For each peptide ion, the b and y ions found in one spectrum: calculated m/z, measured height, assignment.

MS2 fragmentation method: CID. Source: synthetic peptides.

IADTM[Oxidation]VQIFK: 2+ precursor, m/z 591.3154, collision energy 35
'185.128','210' <b(2)>
'294.181','330' <y(2)>
'300.155','140' <b(3)>
'391.217','20' <y(6)++>
'401.203','80' <b(4)>
'407.265','300' <y(3)>
'441.741','50' <y(7)++>
'499.255','350' <y(8)++>
'534.773','260' <y(9)++>
'535.324','480' <y(4)>
'548.238','150' <b(5)>
'634.392','330' <y(5)>
'647.307','210' <b(6)>
'775.365','220' <b(7)>
'781.428','220' <y(6)>
'882.475','260' <y(7)>
'888.450','290' <b(8)>
'997.502','1000' <y(8)>
'1035.518','270' <b(9)>
'1068.539','230' <y(9)>

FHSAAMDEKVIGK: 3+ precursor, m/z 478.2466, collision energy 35
'143.071','20' <b(2)++>
'147.113','30' <y(1)>
'159.113','30' <y(3)++>
'186.587','40' <b(3)++>
'204.134','80' <y(2)>
'222.106','20' <b(4)++>
'257.624','70' <b(5)++>
'272.694','40' <y(5)++>
'285.135','400' <b(2)>
'317.218','60' <y(3)>
'337.216','380' <y(6)++>
'372.167','60' <b(3)>
'380.658','20' <b(7)++>
'394.729','40' <y(7)++>
'416.287','140' <y(4)>
'443.204','70' <b(4)>
'445.179','150' <b(8)++>
'460.250','430' <y(8)++>
'495.768','110' <y(9)++>
'514.241','90' <b(5)>
'531.287','260' <y(10)++>
'544.382','130' <y(5)>
'558.761','130' <b(10)++>
'574.803','1000' <y(11)++>
'615.303','70' <b(11)++>
'643.332','110' <y(12)++>
'643.814','120' <b(12)++>
'645.281','70' <b(6)>
'673.424','50' <y(6)>
'760.308','190' <b(7)>
'788.451','60' <y(7)>
'889.351','30' <b(8)>
'919.492','20' <y(8)>
'990.529','10' <y(9)>

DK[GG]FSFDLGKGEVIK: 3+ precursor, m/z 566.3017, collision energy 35
'244.658','10' <y(4)++>
'358.172','50' <b(2)>
'359.265','20' <y(3)>
'365.727','30' <y(7)++>
'422.269','230' <y(8)++>
'427.688','20' <b(6)++>
'479.782','20' <y(9)++>
'484.230','20' <b(7)++>
'488.308','20' <y(4)>
'505.241','430' <b(3)>
'512.740','20' <b(8)++>
'545.329','60' <y(5)>
'553.316','40' <y(10)++>
'576.788','40' <b(9)++>
'592.273','20' <b(4)>
'596.832','250' <y(11)++>
'605.299','20' <b(10)++>
'670.366','1000' <y(12)++>
'673.424','20' <y(6)>
'719.354','30' <b(12)++>
'730.446','40' <y(7)>
'739.341','20' <b(5)>
'775.896','30' <b(13)++>
'791.435','90' <y(13)++>
'843.530','20' <y(8)>
'854.368','40' <b(6)>

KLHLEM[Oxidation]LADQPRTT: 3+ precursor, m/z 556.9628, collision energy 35
'237.637','20' <y(4)++>
'242.186','20' <b(2)>
'359.180','20' <y(6)++>
'377.214','50' <y(3)>
'379.245','50' <b(3)>
'384.707','80' <b(6)++>
'441.249','360' <b(7)++>
'451.241','20' <y(8)++>
'474.267','700' <y(4)>
'476.768','1000' <b(8)++>
'492.329','60' <b(4)>
'524.758','40' <y(9)++>
'534.281','390' <b(9)++>
'589.280','100' <y(10)++>
'598.311','430' <b(10)++>
'602.326','260' <y(5)>
'621.372','50' <b(5)>
'645.822','60' <y(11)++>
'646.837','40' <b(11)++>
'714.351','80' <y(12)++>
'717.353','710' <y(6)>
'724.888','30' <b(12)++>
'768.407','50' <b(6)>
'770.893','70' <y(13)++>
'775.411','110' <b(13)++>
'788.390','170' <y(7)>
'881.491','40' <b(7)>
'901.474','30' <y(8)>
'952.528','60' <b(8)>
'1067.555','30' <b(9)>
'1195.614','10' <b(10)>

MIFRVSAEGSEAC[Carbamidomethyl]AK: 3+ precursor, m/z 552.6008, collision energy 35
'218.150','20' <y(2)>
'245.132','100' <b(2)>
'333.150','30' <y(6)++>
'361.661','50' <y(7)++>
'367.705','40' <b(6)++>
'378.181','40' <y(3)>
'403.223','30' <b(7)++>
'426.182','30' <y(8)++>
'449.218','150' <y(4)>
'461.700','20' <y(9)++>
'467.744','190' <b(8)++>
'496.255','110' <b(9)++>
'505.216','10' <y(10)++>
'539.771','40' <b(10)++>
'578.260','100' <y(5)>
'604.292','90' <b(11)++>
'632.801','30' <y(12)++>
'639.811','20' <b(12)++>
'647.370','20' <b(5)>
'665.292','80' <y(6)>
'706.335','1000' <y(13)++>
'722.314','200' <y(7)>
'734.402','50' <b(6)>
'755.345','30' <b(14)++>
'762.877','210' <y(14)++>
'805.439','70' <b(7)>
'851.356','30' <y(8)>
'922.393','20' <y(9)>
'934.482','50' <b(8)>
'991.503','30' <b(9)>

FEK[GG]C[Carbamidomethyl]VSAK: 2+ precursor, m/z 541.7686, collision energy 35
'218.150','60' <y(2)>
'277.118','260' <b(2)>
'305.182','350' <y(3)>
'404.250','610' <y(4)>
'468.716','110' <b(7)++>
'519.256','340' <b(3)>
'564.281','540' <y(5)>
'679.287','40' <b(4)>
'778.355','190' <b(5)>
'806.419','1000' <y(6)>
'865.387','90' <b(6)>
'935.461','60' <y(7)>
'936.424','150' <b(7)>